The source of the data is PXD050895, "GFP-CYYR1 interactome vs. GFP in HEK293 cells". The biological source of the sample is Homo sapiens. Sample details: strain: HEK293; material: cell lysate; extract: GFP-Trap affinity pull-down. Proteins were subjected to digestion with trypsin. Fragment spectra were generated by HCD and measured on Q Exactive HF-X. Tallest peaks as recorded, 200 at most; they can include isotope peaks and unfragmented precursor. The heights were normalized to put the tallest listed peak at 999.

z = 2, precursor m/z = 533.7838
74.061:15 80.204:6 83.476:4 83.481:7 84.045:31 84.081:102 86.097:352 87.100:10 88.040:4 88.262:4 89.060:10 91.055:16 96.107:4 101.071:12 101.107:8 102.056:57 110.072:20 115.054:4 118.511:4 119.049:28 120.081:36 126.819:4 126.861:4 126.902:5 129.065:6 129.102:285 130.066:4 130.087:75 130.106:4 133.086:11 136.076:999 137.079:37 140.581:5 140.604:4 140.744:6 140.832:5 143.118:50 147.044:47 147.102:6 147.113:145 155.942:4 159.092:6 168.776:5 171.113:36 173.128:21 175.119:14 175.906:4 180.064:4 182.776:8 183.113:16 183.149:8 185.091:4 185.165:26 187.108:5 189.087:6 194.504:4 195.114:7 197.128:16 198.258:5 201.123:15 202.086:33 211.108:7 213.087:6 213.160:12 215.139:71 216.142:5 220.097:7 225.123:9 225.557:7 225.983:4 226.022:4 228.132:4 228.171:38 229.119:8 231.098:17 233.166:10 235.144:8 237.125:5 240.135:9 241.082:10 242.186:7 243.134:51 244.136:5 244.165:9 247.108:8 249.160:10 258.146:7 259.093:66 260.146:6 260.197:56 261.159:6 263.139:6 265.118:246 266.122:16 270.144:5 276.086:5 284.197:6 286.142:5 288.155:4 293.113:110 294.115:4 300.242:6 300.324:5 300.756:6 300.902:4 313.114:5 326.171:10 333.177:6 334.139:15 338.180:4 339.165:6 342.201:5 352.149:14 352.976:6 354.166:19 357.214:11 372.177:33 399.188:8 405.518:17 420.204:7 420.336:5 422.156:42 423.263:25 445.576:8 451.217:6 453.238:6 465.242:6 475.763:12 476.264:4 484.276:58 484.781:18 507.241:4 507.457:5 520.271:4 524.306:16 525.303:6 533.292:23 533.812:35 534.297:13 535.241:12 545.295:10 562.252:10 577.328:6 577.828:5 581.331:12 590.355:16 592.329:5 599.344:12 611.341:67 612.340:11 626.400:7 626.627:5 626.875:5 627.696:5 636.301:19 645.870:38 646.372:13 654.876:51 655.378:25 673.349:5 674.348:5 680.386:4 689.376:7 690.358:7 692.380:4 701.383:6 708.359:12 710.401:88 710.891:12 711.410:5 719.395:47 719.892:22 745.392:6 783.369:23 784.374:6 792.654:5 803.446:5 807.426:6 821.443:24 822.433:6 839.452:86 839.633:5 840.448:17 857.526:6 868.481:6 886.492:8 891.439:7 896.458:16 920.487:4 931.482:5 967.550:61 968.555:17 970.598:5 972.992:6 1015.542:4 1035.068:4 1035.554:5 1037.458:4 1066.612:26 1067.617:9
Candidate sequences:
1. AVIFCLSADK (confidence 90%)
Formula: C48H79N11O14S
Calculated monoisotopic mass: 1065.5529 Da
Precursor error: +0.2 ppm
Bond coverage: 6 of 9
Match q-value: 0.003
Protein: Destrin (DSTN, P60981)
Residues: 35-44
Protein's organism: Homo sapiens
Order not fixed by the main ion series: A1-V2, C5-L6, A8-D9
What each peak is: 86.097 (imm(L/I)) | 129.102 (y1-H2O) | 147.113 (y1) | 84.081 (imm(K-NH3)) | 130.087 (y1-NH3) | 143.118 (a2) | 171.113 (b2) | 120.081 (imm(F)) | 783.369 (y7) | 636.301 (y6) | 896.458 (y8) | 87.100 (imm(L/I) iso1) | 101.107 (imm(K)) | 420.204 (y4) | 258.146 (y5-H2O++) | 284.197 (b3) | 784.374 (y7 iso1) | 333.177 (y3) | 88.040 (imm(D)) | 130.106 (y1-H2O iso1)
Probable co-eluting peptide: YEEIVKEVSTYIK, 3+, precursor 534.29. Ions: 260.197 (y2) | 293.113 (b2) | 422.156 (b3) | 423.263 (y3) | 524.306 (y4) | 535.241 (b4) | 611.341 (y5) | 839.452 (y7) | 967.550 (y8) | 1066.612 (y9)